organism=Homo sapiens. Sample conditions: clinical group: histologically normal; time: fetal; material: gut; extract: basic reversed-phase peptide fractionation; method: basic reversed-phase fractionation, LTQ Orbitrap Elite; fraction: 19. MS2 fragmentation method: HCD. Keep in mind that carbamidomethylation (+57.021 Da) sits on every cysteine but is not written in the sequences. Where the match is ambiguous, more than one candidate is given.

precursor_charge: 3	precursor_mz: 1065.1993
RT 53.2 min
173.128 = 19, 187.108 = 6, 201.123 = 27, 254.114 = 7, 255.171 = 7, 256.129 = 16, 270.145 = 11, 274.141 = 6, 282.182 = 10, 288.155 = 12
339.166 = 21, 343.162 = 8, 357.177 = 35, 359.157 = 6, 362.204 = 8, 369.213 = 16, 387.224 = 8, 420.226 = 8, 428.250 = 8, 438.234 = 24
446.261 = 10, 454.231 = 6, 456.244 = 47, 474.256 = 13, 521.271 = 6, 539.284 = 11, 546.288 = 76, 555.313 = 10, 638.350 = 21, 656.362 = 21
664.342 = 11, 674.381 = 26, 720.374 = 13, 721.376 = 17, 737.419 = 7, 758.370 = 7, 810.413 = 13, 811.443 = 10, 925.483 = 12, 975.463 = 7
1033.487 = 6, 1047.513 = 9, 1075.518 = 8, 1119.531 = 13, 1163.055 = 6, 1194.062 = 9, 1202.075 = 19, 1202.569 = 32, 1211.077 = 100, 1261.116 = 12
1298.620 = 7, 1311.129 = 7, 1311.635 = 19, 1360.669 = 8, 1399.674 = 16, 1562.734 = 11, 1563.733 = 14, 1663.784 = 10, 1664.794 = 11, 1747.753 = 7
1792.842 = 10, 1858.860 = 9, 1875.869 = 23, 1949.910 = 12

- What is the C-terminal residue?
  Lysine [K].

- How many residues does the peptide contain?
  Residue count: 30.

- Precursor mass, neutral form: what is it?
  The value is 3192.576 Da, the product of (m/z − 1.00728) and 3.

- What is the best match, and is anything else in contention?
  SLSSVVTVPSSSLGTQTYTCNVNHKPSNTK
Probability correct: 99%
Alternatives: none

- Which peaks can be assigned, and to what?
  a2 173.128
int(SV) 187.108
b2 201.123
int(SSV-18) 256.129
b3-18 270.145
int(SSV) 274.141
b3 288.155
b4-18 357.177
int(PSSS) 359.157
y3 362.204
int(LSSV) 387.224
a5 446.261
b5-18 456.244
b5 474.256
y5 546.288
b6-18 555.313
b7-18 656.362
y7 811.443
y8 925.483
y17(2+) 975.463
y19(2+) 1075.518
y22-18(2+) 1202.075
y22-17(2+) 1202.569
y22(2+) 1211.077
y11 1298.620
y24(2+) 1311.129
y24(2+) 13C 1311.635
y25(2+) 1360.669
y12 1399.674
y13 1562.734
y13 13C 1563.733
y14 1663.784
y14 13C 1664.794
y16-17 1875.869
y17 1949.910

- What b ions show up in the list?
  b2, b3 and b5.

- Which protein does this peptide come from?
  Immunoglobulin heavy constant gamma 3 (IGHG3, P01860), residues 64 to 93.

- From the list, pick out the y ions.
  y3, y5, y7, y8, y11, y12, y13, y14, y17, y19, y22, y24 and y25.

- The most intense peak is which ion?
  The annotation at m/z 1211.077 is y22(2+), which stands for the last 22 residues (PSSSLGTQTYTCNVNHKPSNTK), charge 2+.